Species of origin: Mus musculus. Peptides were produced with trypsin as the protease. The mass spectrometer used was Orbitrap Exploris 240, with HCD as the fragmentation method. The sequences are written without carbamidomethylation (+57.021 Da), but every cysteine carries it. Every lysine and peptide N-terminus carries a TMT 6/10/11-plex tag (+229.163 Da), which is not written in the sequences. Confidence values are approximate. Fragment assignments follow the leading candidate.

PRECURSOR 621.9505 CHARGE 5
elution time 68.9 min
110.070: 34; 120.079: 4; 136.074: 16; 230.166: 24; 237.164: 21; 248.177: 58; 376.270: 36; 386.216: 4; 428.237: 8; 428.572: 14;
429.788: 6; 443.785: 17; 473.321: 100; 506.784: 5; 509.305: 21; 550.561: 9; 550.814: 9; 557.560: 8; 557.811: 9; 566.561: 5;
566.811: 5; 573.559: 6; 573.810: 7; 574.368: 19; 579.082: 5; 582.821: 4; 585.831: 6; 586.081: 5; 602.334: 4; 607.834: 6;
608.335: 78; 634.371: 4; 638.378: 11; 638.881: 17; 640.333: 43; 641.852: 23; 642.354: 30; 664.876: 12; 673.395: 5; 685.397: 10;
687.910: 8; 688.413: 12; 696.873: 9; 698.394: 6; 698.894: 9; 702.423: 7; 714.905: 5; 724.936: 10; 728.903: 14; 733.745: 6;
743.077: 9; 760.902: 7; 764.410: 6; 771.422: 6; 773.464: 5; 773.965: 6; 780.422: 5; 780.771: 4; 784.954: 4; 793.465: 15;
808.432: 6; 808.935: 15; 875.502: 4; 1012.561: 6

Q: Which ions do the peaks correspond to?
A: y1 +K (376.270), y2 +P (473.321), y2 2+ (237.164), y3 +T (574.368), b4 2+ (443.785), b5 2+ +M (509.305), b6 2+ +M[Oxidation] (582.821), b7 2+ +D (640.333), b8 2+ +L (696.873), b9 2+ +Q (760.902), b6-H2O 2+ (573.810), imm(H) (110.070), imm(F) (120.079), tag ion (230.166)

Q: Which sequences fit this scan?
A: LKGEMM[Oxidation]DLQHGSLFLKTPK
How sure: probable
Other candidates: LKGEM[Oxidation]MDLQHGSLFLKTPK (unlikely)
Positional isomers that this scan does not fully resolve.

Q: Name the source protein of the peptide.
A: L-lactate dehydrogenase A chain (Ldha, P06151), residues 58 to 76.

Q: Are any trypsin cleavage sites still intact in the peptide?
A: 2 altogether: after K2 and K16.

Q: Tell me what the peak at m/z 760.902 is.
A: For m/z 760.902, the assignment is b9 2+: the first 9 residues (LKGEMMDLQ), charge 2+.